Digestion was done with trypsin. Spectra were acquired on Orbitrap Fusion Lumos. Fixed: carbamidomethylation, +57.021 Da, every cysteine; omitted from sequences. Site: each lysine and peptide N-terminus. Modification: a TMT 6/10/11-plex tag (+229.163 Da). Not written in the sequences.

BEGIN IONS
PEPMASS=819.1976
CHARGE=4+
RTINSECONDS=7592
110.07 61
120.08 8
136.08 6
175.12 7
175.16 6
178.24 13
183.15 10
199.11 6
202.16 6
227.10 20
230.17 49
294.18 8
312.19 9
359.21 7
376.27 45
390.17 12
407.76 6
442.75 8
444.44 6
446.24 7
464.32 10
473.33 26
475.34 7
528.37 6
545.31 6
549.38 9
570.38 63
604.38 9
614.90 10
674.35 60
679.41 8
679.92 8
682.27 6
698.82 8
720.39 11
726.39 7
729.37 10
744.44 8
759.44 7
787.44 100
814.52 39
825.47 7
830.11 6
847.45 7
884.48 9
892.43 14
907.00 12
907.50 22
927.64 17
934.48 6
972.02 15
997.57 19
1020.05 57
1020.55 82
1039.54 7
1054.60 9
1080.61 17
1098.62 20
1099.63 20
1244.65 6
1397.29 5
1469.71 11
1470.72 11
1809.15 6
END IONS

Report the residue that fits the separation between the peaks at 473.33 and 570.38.
Spacing 97.05 -> proline (P), residue mass 97.05.

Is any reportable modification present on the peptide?
The answer is no.

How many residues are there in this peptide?
A total of 22 residues.

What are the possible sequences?
ESVELPLTHPEYYEEMGIKPPK - confident

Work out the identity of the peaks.
376.27 y1, 473.33 y2, 570.38 y3, 927.64 y4, 464.32 y4²⁺, 549.38 y6²⁺, 614.90 y7²⁺, 679.41 y8²⁺, 825.47 y10²⁺, 907.00 y11²⁺, 1020.05 y13²⁺, 359.21 b1, 446.24 b2, 545.31 b3, 674.35 b4, 787.44 b5, 997.57 b7, 1098.62 b8, 934.48 b20³⁺, 1080.61 b8-H2O, 759.44 a5, 199.11 int(PE-CO), 227.10 int(PE), 294.18 int(PLT-H2O), 312.19 int(PLT), 390.17 int(PEY), 528.37 int(GIK), 682.27 int(PEYYE), 110.07 immonium H, 136.08 immonium Y, 230.17 tag ion, 679.92 y8²⁺+i, 907.50 y11²⁺+i, 1020.55 y13²⁺+i, 1099.63 b8+i